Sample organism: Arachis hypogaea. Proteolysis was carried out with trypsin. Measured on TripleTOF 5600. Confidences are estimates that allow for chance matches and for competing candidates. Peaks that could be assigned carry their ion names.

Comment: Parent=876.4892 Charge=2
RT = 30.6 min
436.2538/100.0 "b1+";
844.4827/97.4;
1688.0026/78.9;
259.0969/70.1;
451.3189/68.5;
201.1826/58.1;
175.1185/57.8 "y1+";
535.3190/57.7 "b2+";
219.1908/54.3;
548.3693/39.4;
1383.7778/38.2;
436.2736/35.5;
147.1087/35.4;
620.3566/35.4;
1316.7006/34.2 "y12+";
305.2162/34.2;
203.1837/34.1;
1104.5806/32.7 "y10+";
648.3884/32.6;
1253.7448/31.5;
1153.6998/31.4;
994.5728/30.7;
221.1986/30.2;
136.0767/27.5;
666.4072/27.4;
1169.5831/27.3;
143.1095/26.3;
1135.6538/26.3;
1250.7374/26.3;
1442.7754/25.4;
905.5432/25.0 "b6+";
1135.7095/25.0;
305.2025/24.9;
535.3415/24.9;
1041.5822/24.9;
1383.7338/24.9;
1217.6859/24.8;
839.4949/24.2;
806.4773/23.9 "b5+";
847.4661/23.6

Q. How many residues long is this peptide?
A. Residues: 13.

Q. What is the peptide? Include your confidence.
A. (+304.21)-MVISAVPSIEM(+15.99)VR
P(correct): 0.99

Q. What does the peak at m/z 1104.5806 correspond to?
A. m/z 1104.5806 is y10+: the last 10 residues (SAVPSIEMVR), charge 1+.

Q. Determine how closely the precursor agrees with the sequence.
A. The m/z should be 876.4887 in theory, so the error is +0.6 ppm.